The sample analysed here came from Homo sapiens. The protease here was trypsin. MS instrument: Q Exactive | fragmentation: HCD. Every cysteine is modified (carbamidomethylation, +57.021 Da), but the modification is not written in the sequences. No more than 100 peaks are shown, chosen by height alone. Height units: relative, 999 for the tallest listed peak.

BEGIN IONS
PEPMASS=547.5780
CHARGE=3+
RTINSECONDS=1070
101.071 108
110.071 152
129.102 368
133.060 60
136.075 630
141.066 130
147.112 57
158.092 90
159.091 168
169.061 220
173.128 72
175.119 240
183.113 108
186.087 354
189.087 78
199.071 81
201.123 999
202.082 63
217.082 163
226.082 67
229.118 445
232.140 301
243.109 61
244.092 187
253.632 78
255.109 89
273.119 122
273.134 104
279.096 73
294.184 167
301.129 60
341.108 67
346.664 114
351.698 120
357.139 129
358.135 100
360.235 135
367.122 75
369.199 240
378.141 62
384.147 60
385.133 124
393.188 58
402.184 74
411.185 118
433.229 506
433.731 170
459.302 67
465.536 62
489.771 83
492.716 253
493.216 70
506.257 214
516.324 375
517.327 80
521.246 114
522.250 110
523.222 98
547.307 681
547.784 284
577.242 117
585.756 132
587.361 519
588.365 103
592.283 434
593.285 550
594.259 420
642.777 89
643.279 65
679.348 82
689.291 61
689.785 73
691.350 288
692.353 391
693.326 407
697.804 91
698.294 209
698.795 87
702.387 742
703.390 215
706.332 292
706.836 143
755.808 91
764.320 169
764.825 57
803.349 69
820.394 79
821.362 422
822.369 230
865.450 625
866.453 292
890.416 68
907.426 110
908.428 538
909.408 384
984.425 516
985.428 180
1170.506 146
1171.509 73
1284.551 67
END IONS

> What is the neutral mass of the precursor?
Evaluating 3 × (m/z − 1.00728) gives 1639.712 Da.

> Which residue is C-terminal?
Arginine [R].

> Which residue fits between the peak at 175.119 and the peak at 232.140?
Between the peaks lies a gap of 57.021, matching glycine (G), for which the residue mass is 57.021.

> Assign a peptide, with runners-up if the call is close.
IDQNWYEGEHHGR (99%)

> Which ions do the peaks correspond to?
y1 = 175.119; y2 = 232.140; y3 = 369.199; y4 = 506.257; y4^2 = 253.632; y6^2 = 346.664; y7 = 821.362; y7^2 = 411.185; y8 = 984.425; y8^2 = 492.716; y9 = 1170.506; y9^2 = 585.756; y10 = 1284.551; y10^2 = 642.777; y12^2 = 764.320; b2 = 229.118; y1-17 = 158.092; y7-18^2 = 402.184; y9-17^2 = 577.242; y11-18^2 = 697.804; y11-17^2 = 698.294; y12-17^2 = 755.808; a2 = 201.123; internal DQN = 358.135; Q immonium = 101.071; H immonium = 110.071; Y immonium = 136.075; W immonium = 159.091; y8^2 M+1 = 493.216; y10^2 M+1 = 643.279; y11-17^2 M+1 = 698.795; y12^2 M+1 = 764.825; y7 M+1 = 822.369; y8 M+1 = 985.428; y9 M+1 = 1171.509

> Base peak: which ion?
The peak at m/z 201.123 is the ion a2, which here means the first 2 residues (ID), charge 1+, minus CO.

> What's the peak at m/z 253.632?
The identity of the m/z 253.632 peak is y4^2: the last 4 residues (HHGR), charge 2+.